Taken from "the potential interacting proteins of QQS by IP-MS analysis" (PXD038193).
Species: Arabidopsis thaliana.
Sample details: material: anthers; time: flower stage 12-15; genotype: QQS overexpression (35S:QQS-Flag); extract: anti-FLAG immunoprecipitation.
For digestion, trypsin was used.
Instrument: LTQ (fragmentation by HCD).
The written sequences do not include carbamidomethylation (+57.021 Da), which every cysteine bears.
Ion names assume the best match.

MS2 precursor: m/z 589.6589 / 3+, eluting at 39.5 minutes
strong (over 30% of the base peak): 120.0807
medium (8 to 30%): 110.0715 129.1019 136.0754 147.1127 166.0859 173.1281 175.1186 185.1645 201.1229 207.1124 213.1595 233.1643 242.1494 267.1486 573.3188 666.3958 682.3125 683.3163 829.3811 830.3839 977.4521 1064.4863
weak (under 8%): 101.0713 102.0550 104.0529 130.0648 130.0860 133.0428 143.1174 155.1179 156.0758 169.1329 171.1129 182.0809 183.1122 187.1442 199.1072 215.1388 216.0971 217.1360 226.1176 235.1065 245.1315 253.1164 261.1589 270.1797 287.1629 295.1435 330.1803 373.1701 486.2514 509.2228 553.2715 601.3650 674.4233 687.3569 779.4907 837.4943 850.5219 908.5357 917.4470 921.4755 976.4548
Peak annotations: imm E at 102.0550; imm M at 104.0529; y1 at 175.1186; y5 2+ at 287.1629; y5 at 573.3188; b6 at 666.3958; y6 at 687.3569; b7 at 779.4907; b8 at 850.5219; y8 at 917.4470
ID: RPEVIAIATENPMAVR
How sure: strong
Could also be: none
Calculated monoisotopic mass: 1765.9509 Da
Explained intensity: 12%
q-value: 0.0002
Precursor neutral mass: 1765.955 Da